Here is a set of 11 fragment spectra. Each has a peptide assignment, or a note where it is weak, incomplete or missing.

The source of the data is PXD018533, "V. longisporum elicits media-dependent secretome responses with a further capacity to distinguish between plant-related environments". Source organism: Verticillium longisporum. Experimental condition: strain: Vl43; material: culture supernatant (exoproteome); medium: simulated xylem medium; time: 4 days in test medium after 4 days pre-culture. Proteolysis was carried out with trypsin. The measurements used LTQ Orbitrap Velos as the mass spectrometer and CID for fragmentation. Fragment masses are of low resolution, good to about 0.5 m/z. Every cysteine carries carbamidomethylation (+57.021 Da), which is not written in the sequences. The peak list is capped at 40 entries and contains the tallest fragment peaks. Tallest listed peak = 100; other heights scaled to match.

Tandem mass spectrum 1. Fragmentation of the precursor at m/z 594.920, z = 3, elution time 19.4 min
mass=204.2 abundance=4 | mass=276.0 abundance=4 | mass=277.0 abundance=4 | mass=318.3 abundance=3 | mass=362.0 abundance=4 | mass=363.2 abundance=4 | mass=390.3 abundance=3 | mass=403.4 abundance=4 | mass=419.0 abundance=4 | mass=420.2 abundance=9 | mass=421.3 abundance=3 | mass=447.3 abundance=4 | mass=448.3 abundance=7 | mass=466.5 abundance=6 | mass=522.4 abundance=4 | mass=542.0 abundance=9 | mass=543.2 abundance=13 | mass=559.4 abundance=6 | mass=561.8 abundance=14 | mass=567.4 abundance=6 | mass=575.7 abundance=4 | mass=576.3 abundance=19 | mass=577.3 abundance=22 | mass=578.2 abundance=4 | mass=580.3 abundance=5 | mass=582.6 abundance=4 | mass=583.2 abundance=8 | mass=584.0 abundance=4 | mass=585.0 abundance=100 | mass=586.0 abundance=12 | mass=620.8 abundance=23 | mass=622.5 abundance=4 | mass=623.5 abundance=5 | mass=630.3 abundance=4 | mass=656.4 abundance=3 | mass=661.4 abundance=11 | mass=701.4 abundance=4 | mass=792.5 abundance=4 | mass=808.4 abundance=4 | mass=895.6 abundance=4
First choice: AQNSAASACNFDGNAER (prob. 0.90)
Observed mass: 1781.738 Da
Assigned peaks: 542.0 is y(9)(2+), 543.2 is b(6), 561.8 is b(11)(2+), 577.3 is y(10)(2+), 620.8 is y(11)(2+), 630.3 is b(7), 656.4 is y(12)(2+), 661.4 is y(6), 701.4 is b(8), 792.5 is y(15)(2+), 808.4 is y(7)

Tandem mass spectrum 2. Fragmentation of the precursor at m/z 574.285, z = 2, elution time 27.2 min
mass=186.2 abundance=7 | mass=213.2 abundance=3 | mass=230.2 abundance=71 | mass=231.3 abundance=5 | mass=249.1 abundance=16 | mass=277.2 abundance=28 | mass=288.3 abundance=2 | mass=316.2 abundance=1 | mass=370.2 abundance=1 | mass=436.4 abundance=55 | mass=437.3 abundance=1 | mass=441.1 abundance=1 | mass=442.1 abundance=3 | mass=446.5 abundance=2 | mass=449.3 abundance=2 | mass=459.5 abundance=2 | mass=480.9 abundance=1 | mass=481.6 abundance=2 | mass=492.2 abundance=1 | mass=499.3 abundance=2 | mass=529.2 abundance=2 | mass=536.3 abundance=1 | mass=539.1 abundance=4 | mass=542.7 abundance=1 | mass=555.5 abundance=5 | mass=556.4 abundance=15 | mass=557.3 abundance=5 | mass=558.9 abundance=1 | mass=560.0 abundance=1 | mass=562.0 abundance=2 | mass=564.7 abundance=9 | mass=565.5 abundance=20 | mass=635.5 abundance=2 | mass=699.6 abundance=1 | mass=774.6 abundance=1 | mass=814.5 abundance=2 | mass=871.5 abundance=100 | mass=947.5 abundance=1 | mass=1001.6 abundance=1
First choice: FEPDNVVAEK (prob. 0.90)
Observed mass: 1146.555 Da
Assigned peaks: 249.1 is a(2), 277.2 is b(2), 436.4 is y(8)(2+), 565.5 is prec-H2O(2+), 871.5 is y(8)

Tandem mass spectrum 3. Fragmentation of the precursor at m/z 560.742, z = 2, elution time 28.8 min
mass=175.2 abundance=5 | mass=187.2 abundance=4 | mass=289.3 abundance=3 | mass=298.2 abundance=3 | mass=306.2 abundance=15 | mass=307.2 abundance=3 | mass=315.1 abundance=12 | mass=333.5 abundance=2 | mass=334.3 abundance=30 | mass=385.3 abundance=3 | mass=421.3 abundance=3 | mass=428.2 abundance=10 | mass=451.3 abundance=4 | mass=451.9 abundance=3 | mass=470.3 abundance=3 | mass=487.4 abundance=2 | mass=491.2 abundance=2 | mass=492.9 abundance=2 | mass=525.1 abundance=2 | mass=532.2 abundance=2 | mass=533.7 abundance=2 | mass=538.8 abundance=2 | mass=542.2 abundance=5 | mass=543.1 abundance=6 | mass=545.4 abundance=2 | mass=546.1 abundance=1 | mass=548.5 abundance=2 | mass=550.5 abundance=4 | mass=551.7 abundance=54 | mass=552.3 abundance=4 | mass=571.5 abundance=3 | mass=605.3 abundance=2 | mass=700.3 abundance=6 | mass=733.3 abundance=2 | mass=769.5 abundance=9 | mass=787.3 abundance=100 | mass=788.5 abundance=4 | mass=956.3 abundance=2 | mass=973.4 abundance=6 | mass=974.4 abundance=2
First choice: FWSETYCK (prob. 0.99)
Observed mass: 1119.469 Da
Assigned peaks: 289.3 is y(2)-H2O, 306.2 is a(2), 334.3 is b(2), 421.3 is b(3), 470.3 is y(3), 550.5 is b(4), 551.7 is prec-H2O(2+), 571.5 is y(4), 700.3 is y(5), 769.5 is y(6)-H2O, 787.3 is y(6), 788.5 is y(6) 13C, 973.4 is y(7)

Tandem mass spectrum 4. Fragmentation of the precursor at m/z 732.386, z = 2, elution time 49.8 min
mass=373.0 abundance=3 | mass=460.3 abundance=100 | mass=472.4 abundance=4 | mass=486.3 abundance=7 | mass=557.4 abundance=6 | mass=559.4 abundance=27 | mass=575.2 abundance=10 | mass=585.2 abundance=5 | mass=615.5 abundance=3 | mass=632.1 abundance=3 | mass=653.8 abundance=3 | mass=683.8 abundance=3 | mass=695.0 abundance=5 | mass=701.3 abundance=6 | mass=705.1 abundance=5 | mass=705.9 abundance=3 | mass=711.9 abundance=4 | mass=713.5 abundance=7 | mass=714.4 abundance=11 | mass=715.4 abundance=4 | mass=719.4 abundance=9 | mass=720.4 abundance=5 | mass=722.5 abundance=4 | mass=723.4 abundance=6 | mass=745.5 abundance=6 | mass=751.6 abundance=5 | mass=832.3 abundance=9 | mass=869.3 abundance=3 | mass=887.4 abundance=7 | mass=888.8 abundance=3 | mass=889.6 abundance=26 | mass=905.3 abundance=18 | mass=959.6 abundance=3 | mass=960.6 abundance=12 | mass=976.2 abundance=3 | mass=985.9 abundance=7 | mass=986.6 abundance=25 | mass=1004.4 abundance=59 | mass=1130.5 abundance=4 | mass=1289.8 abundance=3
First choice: SFVGLAGSWVPTSR (prob. 0.99)
Observed mass: 1462.757 Da
Assigned peaks: 460.3 is y(4), 486.3 is b(5)-H2O, 557.4 is b(6)-H2O, 559.4 is y(5), 575.2 is b(6), 701.3 is b(8)-H2O, 719.4 is b(8), 720.4 is b(8) 13C, 723.4 is prec-H2O(2+), 745.5 is y(6), 832.3 is y(7), 887.4 is b(9)-H2O, 889.6 is y(8), 905.3 is b(9), 960.6 is y(9), 986.6 is b(10)-H2O, 1004.4 is b(10), 1289.8 is b(13)

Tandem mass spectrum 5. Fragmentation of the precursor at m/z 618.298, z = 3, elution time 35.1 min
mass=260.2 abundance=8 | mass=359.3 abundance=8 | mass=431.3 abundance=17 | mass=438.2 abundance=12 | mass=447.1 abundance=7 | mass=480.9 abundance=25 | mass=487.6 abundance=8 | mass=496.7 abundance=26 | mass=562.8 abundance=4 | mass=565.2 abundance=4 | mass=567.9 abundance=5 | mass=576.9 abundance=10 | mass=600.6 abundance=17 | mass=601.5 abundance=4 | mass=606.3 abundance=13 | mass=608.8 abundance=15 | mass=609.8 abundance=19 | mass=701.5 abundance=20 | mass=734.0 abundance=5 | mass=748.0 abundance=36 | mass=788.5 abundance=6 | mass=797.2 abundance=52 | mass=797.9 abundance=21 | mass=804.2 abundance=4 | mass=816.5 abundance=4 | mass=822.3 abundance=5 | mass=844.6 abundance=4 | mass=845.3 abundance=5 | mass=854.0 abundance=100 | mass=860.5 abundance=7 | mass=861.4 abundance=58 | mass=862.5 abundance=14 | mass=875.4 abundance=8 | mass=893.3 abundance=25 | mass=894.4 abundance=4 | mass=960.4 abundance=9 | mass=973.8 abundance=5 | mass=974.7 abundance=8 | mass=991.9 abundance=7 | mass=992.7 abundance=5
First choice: LSCSTADSAVCDNIVIK (prob. 0.90)
Taxon: Verticillium longisporum; Observed mass: 1851.872 Da
Assigned peaks: 260.2 is y(2), 359.3 is y(3), 431.3 is y(7)(2+), 438.2 is b(9)-H2O(2+), 480.9 is y(8)(2+), 496.7 is b(10)(2+), 567.9 is b(11)-H2O(2+), 576.9 is b(11)(2+), 608.8 is y(11)-NH3(2+) or y(11)-H2O(2+), 701.5 is y(6), 748.0 is b(14)(2+), 788.5 is b(15)-H2O(2+), 797.2 is b(15)(2+), 822.3 is b(8), 854.0 is b(16)(2+), 861.4 is y(7), 862.5 is y(7) 13C, 875.4 is b(9)-H2O, 893.3 is b(9), 894.4 is b(9) 13C

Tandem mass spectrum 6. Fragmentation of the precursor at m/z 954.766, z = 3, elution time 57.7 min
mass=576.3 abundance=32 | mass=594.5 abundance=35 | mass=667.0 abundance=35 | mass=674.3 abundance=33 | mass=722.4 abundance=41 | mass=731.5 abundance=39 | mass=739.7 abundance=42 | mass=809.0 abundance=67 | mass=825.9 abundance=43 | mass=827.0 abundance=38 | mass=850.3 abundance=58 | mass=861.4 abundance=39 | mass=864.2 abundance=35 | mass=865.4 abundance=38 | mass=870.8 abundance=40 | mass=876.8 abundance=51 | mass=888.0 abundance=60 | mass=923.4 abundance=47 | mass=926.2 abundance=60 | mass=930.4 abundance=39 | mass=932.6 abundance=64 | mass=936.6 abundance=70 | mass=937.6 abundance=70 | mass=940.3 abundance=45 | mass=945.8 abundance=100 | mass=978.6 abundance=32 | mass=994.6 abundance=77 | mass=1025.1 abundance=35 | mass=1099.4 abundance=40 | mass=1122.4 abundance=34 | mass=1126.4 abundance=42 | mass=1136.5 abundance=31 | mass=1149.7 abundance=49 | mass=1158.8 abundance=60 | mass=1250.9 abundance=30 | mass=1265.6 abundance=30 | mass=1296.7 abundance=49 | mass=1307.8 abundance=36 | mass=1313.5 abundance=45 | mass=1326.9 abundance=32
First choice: SLQDFTDEFETAQNLEGTNGAFNSAR (prob. 0.90)
Observed mass: 2861.276 Da
Assigned peaks: 594.5 is y(5), 722.4 is y(7), 825.9 is y(16)(2+), 870.8 is b(15)(2+), 936.6 is b(8), 937.6 is y(9), 994.6 is y(10), 1136.5 is y(21)(2+), 1265.6 is b(23)(2+), 1313.5 is b(11)

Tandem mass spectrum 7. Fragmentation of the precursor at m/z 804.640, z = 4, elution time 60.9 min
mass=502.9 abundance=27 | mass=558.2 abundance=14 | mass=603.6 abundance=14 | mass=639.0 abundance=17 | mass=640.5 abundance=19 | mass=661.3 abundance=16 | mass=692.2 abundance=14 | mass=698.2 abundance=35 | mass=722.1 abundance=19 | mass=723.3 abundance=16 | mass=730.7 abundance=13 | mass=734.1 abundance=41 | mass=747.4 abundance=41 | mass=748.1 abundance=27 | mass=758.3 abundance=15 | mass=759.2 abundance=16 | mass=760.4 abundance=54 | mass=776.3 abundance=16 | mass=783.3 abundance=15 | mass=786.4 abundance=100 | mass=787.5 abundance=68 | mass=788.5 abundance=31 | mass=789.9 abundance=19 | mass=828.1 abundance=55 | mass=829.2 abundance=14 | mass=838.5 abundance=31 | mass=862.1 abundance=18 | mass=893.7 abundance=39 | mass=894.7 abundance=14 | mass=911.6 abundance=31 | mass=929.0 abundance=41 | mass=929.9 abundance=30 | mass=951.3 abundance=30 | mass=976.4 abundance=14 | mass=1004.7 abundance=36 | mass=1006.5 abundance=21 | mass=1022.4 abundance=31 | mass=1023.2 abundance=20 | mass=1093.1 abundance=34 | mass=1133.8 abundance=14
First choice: ATDYVLAAPEAAWAEYVDFKPVM[Oxidation]GSDLNR (prob. 0.90)
Observed mass: 3214.531 Da
Assigned peaks: 502.9 is y(9)(2+), 640.5 is y(11)(2+), 661.3 is y(6), 747.4 is y(13)(2+), 828.1 is y(22)(3+), 862.1 is b(16)(2+), 893.7 is y(15)(2+), 911.6 is b(17)(2+), 929.0 is y(16)(2+), 1004.7 is y(9), 1022.4 is y(17)(2+), 1093.1 is y(19)(2+)

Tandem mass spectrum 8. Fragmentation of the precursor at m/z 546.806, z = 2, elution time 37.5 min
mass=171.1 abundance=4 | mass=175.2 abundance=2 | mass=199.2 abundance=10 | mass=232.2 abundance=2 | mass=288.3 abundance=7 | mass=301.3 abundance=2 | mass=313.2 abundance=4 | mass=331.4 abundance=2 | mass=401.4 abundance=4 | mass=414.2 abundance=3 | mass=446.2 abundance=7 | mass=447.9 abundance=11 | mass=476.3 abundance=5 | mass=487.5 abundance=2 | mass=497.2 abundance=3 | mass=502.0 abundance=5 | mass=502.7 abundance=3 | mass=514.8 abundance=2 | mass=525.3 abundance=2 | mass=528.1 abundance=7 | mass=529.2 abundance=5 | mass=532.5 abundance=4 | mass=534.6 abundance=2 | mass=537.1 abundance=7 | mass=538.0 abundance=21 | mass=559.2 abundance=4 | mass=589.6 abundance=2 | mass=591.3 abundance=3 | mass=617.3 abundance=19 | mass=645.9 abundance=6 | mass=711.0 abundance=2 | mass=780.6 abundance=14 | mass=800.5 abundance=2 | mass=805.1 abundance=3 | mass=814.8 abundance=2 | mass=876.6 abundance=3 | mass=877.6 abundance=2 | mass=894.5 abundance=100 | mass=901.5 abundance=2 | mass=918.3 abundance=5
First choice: VVNYDTLLR (prob. 0.99)
Observed mass: 1091.597 Da
Assigned peaks: 171.1 is a(2), 175.2 is y(1), 199.2 is b(2), 288.3 is y(2), 313.2 is b(3), 401.4 is y(3), 447.9 is y(7)(2+), 476.3 is b(4), 497.2 is y(8)(2+), 538.0 is prec-H2O(2+), 591.3 is b(5), 617.3 is y(5), 780.6 is y(6), 894.5 is y(7), 901.5 is b(8)-NH3, 918.3 is b(8)

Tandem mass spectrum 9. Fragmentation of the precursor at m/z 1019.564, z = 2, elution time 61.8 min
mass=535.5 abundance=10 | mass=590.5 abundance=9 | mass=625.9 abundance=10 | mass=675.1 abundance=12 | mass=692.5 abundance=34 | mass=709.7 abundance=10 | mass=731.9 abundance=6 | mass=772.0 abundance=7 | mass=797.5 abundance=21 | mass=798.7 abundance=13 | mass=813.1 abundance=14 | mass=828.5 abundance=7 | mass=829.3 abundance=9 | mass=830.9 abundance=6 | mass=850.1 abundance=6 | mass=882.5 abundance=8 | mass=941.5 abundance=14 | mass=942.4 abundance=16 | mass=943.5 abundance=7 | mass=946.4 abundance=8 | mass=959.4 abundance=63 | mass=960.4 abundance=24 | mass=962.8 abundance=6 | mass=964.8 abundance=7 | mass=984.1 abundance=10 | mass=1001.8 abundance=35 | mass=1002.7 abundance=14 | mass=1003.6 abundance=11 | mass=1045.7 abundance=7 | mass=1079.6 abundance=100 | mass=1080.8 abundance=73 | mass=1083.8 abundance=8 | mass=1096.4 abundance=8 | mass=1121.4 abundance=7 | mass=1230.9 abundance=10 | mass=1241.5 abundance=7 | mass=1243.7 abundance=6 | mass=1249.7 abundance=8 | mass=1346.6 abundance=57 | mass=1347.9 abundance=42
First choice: LNIFGFPGIPGQPQNLGLR (prob. 0.90)
Observed mass: 2037.113 Da
Assigned peaks: 692.5 is b(6), 797.5 is y(7), 798.7 is y(7) 13C, 828.5 is b(8)-H2O, 829.3 is b(8)-NH3, 941.5 is b(9)-H2O, 942.4 is b(9)-NH3, 943.5 is b(9)-NH3 13C, 959.4 is b(9), 960.4 is b(9) 13C, 1079.6 is y(10), 1080.8 is y(10) 13C, 1096.4 is b(11)-NH3, 1241.5 is b(12), 1249.7 is y(12), 1346.6 is y(13)

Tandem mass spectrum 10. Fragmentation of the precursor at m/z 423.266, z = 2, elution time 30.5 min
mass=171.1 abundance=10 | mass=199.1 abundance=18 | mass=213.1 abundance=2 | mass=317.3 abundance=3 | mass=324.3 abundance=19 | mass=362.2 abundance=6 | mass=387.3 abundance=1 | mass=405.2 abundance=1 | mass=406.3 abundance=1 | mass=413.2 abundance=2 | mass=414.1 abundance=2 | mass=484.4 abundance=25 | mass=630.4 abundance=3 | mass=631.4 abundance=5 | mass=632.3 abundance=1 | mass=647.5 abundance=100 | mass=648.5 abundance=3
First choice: VVYPVLR (prob. 0.99)
Observed mass: 844.517 Da
Assigned peaks: 171.1 is a(2), 199.1 is b(2), 324.3 is y(5)(2+), 362.2 is b(3), 387.3 is y(3), 484.4 is y(4), 630.4 is y(5)-NH3, 647.5 is y(5), 648.5 is y(5) 13C

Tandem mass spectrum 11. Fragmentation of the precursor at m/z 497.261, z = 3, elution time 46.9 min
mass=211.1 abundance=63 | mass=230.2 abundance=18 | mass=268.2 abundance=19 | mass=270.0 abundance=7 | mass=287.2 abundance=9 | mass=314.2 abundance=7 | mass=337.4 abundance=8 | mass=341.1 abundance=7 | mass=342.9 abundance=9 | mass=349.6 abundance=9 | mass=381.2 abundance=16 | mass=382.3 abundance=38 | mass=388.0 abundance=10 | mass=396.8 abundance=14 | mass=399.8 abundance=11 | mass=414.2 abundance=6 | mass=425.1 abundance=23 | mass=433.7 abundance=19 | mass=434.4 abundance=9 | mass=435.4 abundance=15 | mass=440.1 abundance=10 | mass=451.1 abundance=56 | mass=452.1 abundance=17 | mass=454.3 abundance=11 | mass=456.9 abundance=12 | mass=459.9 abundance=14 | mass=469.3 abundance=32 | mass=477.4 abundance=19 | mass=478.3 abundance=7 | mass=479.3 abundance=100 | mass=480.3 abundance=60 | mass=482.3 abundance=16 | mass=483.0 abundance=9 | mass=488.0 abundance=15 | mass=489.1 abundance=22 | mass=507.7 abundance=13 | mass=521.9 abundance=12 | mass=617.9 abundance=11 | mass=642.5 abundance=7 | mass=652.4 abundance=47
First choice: DAPFPLGPYSQAVK (prob. 0.60)
Observed mass: 1488.761 Da
Assigned peaks: 349.6 is b(7)(2+), 396.8 is y(7)(2+), 652.4 is y(12)(2+)